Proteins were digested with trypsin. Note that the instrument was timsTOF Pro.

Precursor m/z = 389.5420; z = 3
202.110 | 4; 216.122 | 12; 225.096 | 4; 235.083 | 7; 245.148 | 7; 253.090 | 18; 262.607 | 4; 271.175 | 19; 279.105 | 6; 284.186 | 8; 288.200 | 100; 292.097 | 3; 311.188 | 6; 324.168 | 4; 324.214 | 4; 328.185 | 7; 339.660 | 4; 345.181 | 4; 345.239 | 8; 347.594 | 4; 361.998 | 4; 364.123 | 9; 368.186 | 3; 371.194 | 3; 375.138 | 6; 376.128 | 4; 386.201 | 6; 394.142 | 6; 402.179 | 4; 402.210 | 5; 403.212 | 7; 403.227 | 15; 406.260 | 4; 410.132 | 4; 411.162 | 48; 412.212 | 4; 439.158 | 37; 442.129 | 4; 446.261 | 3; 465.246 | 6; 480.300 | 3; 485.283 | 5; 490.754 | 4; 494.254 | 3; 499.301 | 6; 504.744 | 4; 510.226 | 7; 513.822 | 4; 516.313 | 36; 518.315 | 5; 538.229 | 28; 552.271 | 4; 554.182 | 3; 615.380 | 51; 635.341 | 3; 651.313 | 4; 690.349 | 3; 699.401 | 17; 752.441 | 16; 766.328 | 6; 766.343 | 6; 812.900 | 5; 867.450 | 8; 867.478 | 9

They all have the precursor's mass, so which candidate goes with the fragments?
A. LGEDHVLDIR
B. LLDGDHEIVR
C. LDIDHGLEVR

The answer is A.

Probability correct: 99%
What each peak is: 288.20 y2; 403.23 y3; 516.31 y4; 615.38 y5; 752.44 y6; 867.48 y7; 651.31 b6; 271.18 y2-NH3; 386.20 y3-NH3; 328.19 VLD internal; 439.16 GEDH internal; 465.25 DHVL internal